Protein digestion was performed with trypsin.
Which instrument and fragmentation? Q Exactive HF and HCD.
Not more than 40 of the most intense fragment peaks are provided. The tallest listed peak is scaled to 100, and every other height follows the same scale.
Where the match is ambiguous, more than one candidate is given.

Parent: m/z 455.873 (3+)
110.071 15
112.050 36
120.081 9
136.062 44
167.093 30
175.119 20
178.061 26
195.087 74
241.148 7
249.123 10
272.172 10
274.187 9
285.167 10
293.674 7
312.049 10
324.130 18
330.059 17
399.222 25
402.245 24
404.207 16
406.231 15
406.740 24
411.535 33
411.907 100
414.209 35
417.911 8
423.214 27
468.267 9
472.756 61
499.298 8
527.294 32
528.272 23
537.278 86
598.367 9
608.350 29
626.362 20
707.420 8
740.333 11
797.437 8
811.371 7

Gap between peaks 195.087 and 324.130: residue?
It works out to 129.043, which fits glutamate (E) (residue mass 129.043).

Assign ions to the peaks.
| m/z | ion |
|---|---|
| 175.119 | y1+ |
| 272.172 | y2+ |
| 293.674 | y5++ |
| 195.087 | b2+ |
| 324.130 | b3+ |
| 468.267 | y4-NH3+ |
| 797.437 | y8-H3PO4+ |
| 399.222 | y8-H3PO4++ |
| 472.756 | y9-H3PO4++ |
| 537.278 | y10-H3PO4++ |
| 167.093 | a2+ |
| 423.214 | precursor-H3PO4+++ |
| 110.071 | H immonium |
| 120.081 | F immonium |

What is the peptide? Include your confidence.
* GHEFGAT(+79.97)TGRPR	good, 90%
* GHEFGATT(+79.97)GRPR	speculative, 10%